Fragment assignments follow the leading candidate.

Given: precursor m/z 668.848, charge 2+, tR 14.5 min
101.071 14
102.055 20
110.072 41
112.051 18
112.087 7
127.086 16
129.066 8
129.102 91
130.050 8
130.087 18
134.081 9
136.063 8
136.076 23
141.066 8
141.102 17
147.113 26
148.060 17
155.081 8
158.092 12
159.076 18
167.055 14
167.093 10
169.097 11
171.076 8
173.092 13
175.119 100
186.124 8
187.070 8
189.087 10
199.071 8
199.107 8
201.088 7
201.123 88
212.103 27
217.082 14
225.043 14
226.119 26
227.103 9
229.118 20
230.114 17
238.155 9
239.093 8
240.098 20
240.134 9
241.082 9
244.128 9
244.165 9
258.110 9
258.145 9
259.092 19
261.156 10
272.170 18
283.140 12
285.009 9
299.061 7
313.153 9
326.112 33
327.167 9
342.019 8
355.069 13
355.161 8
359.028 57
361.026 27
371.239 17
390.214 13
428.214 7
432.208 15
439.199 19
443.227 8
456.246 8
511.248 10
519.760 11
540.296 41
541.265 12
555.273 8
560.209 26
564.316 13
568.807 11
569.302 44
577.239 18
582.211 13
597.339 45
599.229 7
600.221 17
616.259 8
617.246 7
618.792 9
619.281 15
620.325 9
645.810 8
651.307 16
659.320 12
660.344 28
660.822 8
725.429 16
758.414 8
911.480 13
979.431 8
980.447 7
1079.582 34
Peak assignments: 175.119 y1 +R; 371.239 y3 +PV; 597.339 y5 +PE; 725.429 y6 +K; 911.480 y8 +GE; 456.246 y8 2+; 1079.582 y10 +PA; 540.296 y10 2+; 187.070 b1 +[Carbamidomethyl]-E; 258.110 b2 +A; 355.161 b3 +P; 158.092 y1-NH3; 240.098 b2-H2O; 159.076 a1; 230.114 a2; 327.167 a3; 226.119 internal-PAG; 240.134 internal-APA; 102.055 imm E; 112.087 imm R-NH3
Suggested sequence: [Carbamidomethyl]-EAPAGEKPEPVR, favoured or E[Carbamidomethyl]APAGEKPEPVR, outside chance
The site of the modification is ambiguous.

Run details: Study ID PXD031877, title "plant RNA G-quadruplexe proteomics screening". Sample: Arabidopsis thaliana. The enzyme used for digestion was trypsin. The experiment used Q Exactive HF-X as its mass spectrometer.